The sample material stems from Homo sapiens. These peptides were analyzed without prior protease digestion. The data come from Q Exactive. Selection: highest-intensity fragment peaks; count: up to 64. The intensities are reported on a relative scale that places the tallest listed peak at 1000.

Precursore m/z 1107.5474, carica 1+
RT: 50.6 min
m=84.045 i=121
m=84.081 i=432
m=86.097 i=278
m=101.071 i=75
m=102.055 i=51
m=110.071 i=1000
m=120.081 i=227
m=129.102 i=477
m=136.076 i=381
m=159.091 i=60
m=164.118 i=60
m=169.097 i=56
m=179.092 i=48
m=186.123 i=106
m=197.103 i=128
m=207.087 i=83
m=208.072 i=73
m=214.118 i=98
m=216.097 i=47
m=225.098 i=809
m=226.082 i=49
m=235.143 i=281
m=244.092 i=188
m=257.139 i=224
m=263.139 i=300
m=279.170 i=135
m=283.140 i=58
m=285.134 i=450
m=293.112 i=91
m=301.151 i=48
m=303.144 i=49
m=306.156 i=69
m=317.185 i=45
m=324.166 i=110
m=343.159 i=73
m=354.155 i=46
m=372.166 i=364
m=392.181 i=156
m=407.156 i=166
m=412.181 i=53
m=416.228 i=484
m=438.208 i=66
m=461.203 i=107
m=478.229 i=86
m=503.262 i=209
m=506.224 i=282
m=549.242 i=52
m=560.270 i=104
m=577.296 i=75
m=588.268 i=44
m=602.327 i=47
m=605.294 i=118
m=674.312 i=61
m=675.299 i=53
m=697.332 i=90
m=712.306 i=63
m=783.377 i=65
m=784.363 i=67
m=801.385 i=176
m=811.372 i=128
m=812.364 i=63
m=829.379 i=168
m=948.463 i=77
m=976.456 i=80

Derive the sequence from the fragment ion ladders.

The precursor at m/z 1107.5474, charge 1+, has a neutral mass of 1106.540 Da.

Here is the y series, read from the C-terminus and starting from water plus a proton (19.018):
y2 279.170: +260.152 = a gap that could be F + L/I
y3 416.228: +137.058 = H
y4 503.262: +87.034 = S
y5 602.327: +99.065 = V
End of the y ladder to MH+: 505.22 = unidentified residues

Beginning at a proton (1.007), read the b ions from the N-terminus:
b2 263.139: +262.132 = a gap that could be V + Y
b3 392.181: +129.042 = E
b4 506.224: +114.043 = N
b5 605.294: +99.070 = V
b7 829.379: +224.085 = a gap that could be H + S
b8 976.456: +147.077 = F
Difference between MH+ less water and the last b ion: 113.08 = L/I

Result: {262.132}ENVSHFL, incomplete where a mass is shown. Any L could be I.

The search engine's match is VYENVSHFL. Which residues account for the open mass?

262.132 Da is VY, whose residues add up to 262.132.
Whole peptide: calculated 1106.540 Da, measured 1106.540.

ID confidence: 0.99
Explained peaks: 84.045 is E-H2O immonium, 86.097 is L/I immonium, 102.055 is E immonium, 110.071 is H immonium, 120.081 is F immonium, 136.076 is Y immonium, 186.123 is internal NV-CO, 197.103 is internal SH-CO, 207.087 is internal SH-H2O, 214.118 is internal NV, 216.097 is internal EN-CO, 225.098 is internal SH, 226.082 is internal EN-H2O, 235.143 is a2, 244.092 is internal EN, 257.139 is internal HF-CO, 263.139 is b2, 279.170 is y2, 283.140 is internal NVS-H2O, 285.134 is internal HF, 293.112 is internal YE, 301.151 is internal NVS, 306.156 is internal VSH-H2O, 324.166 is internal VSH, 343.159 is internal ENV, 354.155 is internal SHF-H2O, 372.166 is internal SHF, 392.181 is b3, 407.156 is internal YEN, 416.228 is y3, 438.208 is internal NVSH, 478.229 is a4, 503.262 is y4, 506.224 is b4, 577.296 is a5, 588.268 is b5-NH3, 602.327 is y5, 605.294 is b5, 674.312 is b6-H2O, 675.299 is b6-NH3, 801.385 is a7, 811.372 is b7-H2O, 812.364 is b7-NH3, 829.379 is b7, 976.456 is b8